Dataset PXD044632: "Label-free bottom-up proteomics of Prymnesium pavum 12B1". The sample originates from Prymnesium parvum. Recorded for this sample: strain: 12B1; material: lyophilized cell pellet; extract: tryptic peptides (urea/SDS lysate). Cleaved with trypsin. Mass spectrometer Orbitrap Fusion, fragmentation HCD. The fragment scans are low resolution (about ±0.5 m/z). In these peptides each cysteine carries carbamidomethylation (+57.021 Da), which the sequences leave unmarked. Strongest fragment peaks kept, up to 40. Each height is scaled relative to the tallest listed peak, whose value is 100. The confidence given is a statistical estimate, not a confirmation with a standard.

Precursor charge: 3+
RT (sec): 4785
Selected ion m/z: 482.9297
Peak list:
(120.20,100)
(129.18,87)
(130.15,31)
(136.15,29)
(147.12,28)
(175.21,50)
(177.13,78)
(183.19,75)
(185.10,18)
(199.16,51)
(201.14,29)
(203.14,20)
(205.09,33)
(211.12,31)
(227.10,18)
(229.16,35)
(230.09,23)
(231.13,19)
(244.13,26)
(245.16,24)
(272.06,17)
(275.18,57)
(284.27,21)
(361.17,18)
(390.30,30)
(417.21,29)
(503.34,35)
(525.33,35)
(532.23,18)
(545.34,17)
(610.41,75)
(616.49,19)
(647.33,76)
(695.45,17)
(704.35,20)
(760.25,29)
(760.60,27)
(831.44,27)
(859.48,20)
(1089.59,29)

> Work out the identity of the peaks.
147.12: y1 +K | 275.18: y2 +K | 390.30: y3 +D | 503.34: y4 +L | 616.49: y5 +I | 859.48: y8 +GAD | 1089.59: y10 +TE | 545.34: y10^2 | 831.44: b8 | 129.18: y1-H2O | 227.10: b2-H2O | 120.20: imm. F

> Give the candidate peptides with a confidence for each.
FPLTEGADILDKK [almost certain, 99%]

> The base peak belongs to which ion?
The identity of the m/z 120.20 peak is imm. F: the immonium ion of phenylalanine.

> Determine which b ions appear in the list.
b8.